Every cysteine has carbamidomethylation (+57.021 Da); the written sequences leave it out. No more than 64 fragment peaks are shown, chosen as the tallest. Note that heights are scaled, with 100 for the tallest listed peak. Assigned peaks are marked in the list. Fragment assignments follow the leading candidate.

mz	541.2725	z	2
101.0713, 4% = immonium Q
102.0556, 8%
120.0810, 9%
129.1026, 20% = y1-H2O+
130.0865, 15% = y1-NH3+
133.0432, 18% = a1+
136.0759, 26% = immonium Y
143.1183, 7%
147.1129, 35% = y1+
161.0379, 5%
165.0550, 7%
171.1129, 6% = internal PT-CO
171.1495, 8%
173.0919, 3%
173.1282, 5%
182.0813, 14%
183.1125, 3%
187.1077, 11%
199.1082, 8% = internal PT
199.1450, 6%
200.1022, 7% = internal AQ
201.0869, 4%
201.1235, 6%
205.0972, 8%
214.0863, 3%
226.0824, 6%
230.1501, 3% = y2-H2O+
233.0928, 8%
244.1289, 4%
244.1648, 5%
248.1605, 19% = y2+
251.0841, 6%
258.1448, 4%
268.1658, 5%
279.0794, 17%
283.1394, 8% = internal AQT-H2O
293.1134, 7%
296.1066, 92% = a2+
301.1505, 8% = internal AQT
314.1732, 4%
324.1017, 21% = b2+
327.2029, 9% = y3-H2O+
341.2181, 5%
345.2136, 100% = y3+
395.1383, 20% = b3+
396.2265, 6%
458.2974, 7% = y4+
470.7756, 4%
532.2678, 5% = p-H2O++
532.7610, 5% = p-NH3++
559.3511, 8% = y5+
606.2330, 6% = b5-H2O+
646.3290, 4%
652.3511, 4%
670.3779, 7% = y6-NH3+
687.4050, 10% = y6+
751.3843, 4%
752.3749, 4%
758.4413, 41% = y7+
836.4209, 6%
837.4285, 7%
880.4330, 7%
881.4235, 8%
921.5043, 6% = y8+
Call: CYAQTIPTK
How sure: 0.99
Modified residues: only the fixed ones; Chemical formula: C47H76N12O15S; Monoisotopic mass: 1080.5274 Da; Precursor error: +2.8 ppm; Measured neutral mass: 1080.530 Da

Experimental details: Organism of origin: Homo sapiens. The fragments were produced by HCD.